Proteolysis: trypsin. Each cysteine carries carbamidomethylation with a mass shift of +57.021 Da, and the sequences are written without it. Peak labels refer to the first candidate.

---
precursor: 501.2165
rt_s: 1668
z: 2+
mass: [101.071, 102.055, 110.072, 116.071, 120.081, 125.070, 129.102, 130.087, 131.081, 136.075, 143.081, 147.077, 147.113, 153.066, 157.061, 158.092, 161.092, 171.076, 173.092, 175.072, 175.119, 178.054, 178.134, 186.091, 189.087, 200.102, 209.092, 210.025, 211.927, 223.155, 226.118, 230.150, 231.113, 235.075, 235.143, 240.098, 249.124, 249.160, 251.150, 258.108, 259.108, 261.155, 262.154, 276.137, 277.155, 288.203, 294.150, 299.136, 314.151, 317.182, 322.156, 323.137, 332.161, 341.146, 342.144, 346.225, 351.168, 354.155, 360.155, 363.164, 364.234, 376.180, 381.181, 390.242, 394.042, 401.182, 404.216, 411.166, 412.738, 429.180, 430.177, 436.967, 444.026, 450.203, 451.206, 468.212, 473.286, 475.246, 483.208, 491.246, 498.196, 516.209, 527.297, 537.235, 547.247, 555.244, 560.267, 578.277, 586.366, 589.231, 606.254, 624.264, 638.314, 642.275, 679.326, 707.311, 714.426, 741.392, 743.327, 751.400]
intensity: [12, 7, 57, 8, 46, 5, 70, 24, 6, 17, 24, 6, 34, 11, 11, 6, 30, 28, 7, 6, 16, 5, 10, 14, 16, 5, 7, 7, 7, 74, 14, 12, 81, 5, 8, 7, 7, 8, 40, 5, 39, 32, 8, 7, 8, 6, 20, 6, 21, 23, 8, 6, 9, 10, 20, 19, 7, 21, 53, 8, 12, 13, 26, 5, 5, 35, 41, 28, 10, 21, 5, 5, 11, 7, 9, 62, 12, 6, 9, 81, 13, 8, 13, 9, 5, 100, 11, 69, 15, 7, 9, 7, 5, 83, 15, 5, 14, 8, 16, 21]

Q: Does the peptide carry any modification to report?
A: Reportable modification: yes; cyclisation to pyroglutamate on the N-terminus and oxidation on M8.

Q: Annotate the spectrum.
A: 147.113 y1 +K | 294.150 y2 +M(+15.99) | 381.181 y3 +S | 468.212 y4 +S | 555.244 y5 +S | 642.275 y6 +S | 743.327 y7 +T | 259.108 b2 +(-17.03)-QF | 360.155 b3 +T | 129.102 y1-H2O | 130.087 y1-NH3 | 230.150 y2-CH4SO | 276.137 y2-H2O | 317.182 y3-CH4SO | 404.216 y4-CH4SO | 450.203 y4-H2O | 491.246 y5-CH4SO | 537.235 y5-H2O | 578.277 y6-CH4SO | 624.264 y6-H2O | 679.326 y7-CH4SO | 342.144 b3-H2O | 429.180 b4-H2O | 516.209 b5-H2O | 231.113 a2 | 332.161 a3 | 101.071 Q immonium | 120.081 F immonium

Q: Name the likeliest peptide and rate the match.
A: (-17.03)-QFTSSSSM(+15.99)K
Estimated confidence: high
Competing matches: none

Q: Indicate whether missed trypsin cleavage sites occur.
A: The peptide contains none.